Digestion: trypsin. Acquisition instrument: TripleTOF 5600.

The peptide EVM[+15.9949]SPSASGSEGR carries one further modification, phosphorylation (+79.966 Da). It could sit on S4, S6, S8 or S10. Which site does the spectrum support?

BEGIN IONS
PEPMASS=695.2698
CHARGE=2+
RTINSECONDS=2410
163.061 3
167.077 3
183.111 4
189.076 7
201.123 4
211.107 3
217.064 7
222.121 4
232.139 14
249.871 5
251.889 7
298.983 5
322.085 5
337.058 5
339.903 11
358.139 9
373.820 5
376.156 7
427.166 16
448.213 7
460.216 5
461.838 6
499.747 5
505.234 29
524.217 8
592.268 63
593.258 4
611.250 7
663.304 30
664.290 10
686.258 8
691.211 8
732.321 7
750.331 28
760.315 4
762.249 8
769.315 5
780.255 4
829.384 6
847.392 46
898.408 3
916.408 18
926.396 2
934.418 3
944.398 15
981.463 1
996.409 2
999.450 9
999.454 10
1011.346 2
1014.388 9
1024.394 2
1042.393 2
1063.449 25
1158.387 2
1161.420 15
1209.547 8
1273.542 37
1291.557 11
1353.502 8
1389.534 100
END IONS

The modified site is S4, giving EVM[+15.9949]S[+79.9663]PSASGSEGR. Modification at S4 explains y8 at 750.331 and y9 at 847.392; modification at S6 does not. The assignment to S4 agrees with y6 at 592.268, y7 at 663.304 and y9 at 847.392, while the assignment to S8 does not. The site that agrees with y6 at 592.268, y7 at 663.304 and y9 at 847.392 is S4 and not S10.

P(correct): 99%
Identified fragments:
1389.534,parent
592.268,y6
847.392,y9
663.304,y7
505.234,y5
750.331,y8
1063.449,y11-H3PO4
916.408,y10-H3PO4
1161.420,y11
232.139,y2
358.139,b3-H2O
1014.388,y10
686.258,parent-H2O++
732.321,y8-H2O
376.156,b3
448.213,y4
829.384,y9-H2O
201.123,a2
780.255,b7-H2O
211.107,b2-H2O
1011.346,b10-H2O
1158.387,b11